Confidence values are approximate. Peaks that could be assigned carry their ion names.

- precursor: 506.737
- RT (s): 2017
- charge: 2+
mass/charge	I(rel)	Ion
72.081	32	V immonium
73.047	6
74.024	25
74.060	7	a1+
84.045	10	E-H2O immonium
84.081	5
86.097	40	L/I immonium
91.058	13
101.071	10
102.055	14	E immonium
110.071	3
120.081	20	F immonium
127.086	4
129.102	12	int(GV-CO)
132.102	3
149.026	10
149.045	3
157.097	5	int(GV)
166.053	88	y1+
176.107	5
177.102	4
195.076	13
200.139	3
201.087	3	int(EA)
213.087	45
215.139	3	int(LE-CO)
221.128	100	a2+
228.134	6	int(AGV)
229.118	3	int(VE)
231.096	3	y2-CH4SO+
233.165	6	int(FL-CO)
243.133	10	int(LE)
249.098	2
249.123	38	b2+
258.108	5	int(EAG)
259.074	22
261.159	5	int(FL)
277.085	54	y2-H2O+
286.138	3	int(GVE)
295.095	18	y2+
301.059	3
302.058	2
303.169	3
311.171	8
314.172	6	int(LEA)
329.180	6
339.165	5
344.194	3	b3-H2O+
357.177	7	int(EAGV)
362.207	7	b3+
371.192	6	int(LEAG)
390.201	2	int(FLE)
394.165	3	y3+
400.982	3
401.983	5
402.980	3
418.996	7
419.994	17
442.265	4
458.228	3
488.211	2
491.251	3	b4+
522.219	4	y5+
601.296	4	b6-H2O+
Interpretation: TFLEAGVEM[+15.9949]
P(correct): 99%
Formula: C44H69N9O16S; Theoretical neutral mass: 1011.4583 Da; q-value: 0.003; Measured neutral mass: 1011.459 Da; Order taken from the database: T1-F2, A5-G6

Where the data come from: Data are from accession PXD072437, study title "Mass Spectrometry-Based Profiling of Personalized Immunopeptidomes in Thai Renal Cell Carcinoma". Sample from Homo sapiens. Sample details: material: kidney tumour tissue; clinical group: renal cell carcinoma; extract: HLA class I immunopeptides (W6/32 immunoprecipitation); fraction: 5. The peptides were measured without protease digestion. Instrument of acquisition: Q Exactive HF.